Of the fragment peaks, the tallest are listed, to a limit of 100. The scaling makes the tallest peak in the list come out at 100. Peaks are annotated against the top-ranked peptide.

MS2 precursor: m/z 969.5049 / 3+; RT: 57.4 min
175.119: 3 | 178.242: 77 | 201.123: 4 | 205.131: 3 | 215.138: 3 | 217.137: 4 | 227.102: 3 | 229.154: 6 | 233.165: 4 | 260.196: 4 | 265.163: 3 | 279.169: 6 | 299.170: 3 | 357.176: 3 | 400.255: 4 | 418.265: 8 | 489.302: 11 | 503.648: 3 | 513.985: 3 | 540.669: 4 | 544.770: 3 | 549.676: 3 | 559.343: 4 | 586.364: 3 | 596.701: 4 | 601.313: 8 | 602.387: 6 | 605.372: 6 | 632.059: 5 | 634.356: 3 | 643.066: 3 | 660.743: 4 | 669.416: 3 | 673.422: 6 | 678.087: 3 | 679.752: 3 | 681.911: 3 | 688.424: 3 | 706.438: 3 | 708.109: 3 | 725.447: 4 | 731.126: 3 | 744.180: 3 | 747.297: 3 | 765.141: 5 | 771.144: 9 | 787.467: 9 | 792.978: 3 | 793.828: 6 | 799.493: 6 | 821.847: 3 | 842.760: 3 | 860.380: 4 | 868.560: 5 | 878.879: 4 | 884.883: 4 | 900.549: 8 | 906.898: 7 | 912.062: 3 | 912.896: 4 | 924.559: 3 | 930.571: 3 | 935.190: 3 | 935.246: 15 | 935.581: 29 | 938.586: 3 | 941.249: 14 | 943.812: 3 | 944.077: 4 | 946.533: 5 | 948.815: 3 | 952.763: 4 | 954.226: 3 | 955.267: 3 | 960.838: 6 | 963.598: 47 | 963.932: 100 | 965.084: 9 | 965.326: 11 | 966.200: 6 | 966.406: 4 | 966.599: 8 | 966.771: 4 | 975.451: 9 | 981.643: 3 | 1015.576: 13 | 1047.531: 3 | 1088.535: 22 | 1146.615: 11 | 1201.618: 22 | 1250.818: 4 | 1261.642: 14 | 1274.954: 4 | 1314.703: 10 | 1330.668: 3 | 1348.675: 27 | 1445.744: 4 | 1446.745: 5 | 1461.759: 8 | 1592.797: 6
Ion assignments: y2+ +LK (260.20) | y4+ +GT (418.27) | y5+ +A (489.30) | y6+ +I (602.39) | y7+ +A (673.42) | y8+ +N (787.47) | y9+ +I (900.55) | y10+ +D (1015.58) | y11+ +M (1146.62) | y12+ +D (1261.64) | y13+ +S (1348.68) | y14+ +L (1461.76) | y15+ +M (1592.80) | b9+ (975.45) | b10+ +I (1088.54) | b10++ (544.77) | b11+ +L (1201.62) | b11++ (601.31) | b12+ +L (1314.70) | b13+ +M (1445.74) | y4-H2O+ (400.26) | y4-NH3++ (201.12) | y13-H2O+ (1330.67) | internal INA (299.17) | b13+ M+1 (1446.75)
Match: AVFDANNKDILLMLSDMDINAIAGTLK
Confidence in the match: 99%
PTMs: none
Precursor mass error: -0.0 ppm
Share of listed intensity explained: 29%
Protein: Active breakpoint cluster region-related protein (ABR, Q12979)
Protein positions: 696-722
Species: Homo sapiens

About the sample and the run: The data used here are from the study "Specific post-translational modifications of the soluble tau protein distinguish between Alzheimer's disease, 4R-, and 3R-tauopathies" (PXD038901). The material is from Homo sapiens. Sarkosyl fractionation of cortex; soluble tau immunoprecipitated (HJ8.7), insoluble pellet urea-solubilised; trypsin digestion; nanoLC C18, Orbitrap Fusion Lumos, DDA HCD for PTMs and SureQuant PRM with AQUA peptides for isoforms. The protein sample was treated with trypsin for digestion. Instrument and fragmentation method: Orbitrap Fusion Lumos, HCD.